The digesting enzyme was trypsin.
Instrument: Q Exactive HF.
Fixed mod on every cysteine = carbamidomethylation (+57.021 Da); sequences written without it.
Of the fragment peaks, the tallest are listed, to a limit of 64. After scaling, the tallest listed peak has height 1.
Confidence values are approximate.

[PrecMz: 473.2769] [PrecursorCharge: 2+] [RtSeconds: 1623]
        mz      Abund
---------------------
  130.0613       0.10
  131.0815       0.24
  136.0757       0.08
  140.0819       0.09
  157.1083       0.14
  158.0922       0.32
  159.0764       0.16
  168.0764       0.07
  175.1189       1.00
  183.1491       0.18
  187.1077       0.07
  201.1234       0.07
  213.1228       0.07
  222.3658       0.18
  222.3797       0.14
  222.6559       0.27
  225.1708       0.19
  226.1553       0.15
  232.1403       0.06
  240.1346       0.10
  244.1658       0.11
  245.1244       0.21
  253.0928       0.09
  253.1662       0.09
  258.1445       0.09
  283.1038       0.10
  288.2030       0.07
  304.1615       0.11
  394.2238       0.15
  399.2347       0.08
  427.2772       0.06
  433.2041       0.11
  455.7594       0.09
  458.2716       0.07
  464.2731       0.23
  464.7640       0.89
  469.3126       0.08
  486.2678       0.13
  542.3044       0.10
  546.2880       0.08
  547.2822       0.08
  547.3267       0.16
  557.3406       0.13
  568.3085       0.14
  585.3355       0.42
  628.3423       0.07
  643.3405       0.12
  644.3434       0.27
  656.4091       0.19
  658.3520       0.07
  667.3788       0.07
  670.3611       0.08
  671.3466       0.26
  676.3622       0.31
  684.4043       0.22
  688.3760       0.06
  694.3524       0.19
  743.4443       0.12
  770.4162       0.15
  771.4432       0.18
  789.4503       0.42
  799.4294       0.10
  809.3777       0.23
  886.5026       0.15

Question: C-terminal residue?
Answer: R = arginine.

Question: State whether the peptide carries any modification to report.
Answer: Nope.

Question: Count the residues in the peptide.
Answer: It has 8 residues.

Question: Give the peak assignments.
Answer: 175.12: y1 +R; 676.36: y6; 789.45: y7 +I; 399.23: b3 +RIE; 486.27: b4 +S; 585.34: b5 +V; 684.40: b6 +V; 771.44: b7 +S; 157.11: y1-H2O; 158.09: y1-NH3; 245.12: y2-NH3; 658.35: y6-H2O; 253.17: b2-NH3; 568.31: b5-NH3; 667.38: b6-NH3; 458.27: a4; 557.34: a5; 656.41: a6; 743.44: a7; 464.27: precursor-H2O(2+); 464.76: precursor-NH3(2+); 187.11: int. SV

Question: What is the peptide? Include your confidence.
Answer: RIESVVSR (near certain, 99%)

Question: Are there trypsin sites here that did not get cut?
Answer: 1 skipped, after R1.

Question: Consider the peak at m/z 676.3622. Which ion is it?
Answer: m/z 676.3622 is due to y6, that is, the last 6 residues (ESVVSR), charge 1+.